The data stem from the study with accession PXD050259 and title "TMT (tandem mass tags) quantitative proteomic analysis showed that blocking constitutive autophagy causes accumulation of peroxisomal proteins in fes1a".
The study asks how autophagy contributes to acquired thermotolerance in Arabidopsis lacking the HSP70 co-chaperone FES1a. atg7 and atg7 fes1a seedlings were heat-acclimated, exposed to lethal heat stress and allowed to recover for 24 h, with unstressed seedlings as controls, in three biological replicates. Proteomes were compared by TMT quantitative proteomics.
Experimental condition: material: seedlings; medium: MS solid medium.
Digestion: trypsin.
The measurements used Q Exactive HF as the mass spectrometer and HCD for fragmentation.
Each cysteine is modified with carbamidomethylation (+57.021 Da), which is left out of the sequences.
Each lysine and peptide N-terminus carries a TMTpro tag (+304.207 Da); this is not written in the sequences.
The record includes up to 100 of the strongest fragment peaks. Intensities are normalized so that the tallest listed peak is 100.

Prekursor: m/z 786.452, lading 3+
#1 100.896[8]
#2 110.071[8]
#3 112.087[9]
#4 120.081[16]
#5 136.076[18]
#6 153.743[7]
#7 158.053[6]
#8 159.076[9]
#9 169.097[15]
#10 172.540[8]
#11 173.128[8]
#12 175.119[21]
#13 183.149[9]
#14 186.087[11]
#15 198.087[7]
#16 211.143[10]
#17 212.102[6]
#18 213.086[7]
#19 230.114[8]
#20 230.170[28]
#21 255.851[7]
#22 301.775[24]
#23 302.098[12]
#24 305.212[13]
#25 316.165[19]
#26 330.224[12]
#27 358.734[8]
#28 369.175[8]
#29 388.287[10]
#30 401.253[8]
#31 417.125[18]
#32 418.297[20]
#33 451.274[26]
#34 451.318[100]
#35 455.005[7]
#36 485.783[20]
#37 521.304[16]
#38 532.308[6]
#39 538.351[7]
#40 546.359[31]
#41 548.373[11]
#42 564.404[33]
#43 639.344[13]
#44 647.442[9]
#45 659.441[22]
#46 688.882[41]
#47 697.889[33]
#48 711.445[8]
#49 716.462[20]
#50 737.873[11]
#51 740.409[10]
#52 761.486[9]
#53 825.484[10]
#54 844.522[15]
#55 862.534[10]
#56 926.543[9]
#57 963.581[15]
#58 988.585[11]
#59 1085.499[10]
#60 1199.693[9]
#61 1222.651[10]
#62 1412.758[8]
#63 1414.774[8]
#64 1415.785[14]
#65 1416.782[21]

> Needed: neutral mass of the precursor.
Take the m/z, subtract 1.00728, multiply what remains by 3, and you get 2356.334 Da.

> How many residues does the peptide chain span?
A total of 17 residues.

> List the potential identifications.
IQLGQGSAASITTNM(ox)LK
Confidence: firm

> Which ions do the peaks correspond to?
int. SAA-H2O	212.102
int. SAA	230.114
tag ion	305.212
b1	418.297
y1	451.318
b2	546.359
y2	564.404
y3-CH4SO	647.442
b3	659.441
y3	711.445
b4	716.462
y4-CH4SO	761.486
y4	825.484
b5	844.522
y5-CH4SO	862.534
y5	926.543
y6-CH4SO	963.581
b7	988.585
b12-NH3	1414.774
b12-NH3 iso1	1415.785
b12-NH3 iso2	1416.782

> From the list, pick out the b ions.
b1, b2, b3, b4, b5 and b7.

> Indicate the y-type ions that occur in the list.
y1, y2, y3, y4 and y5.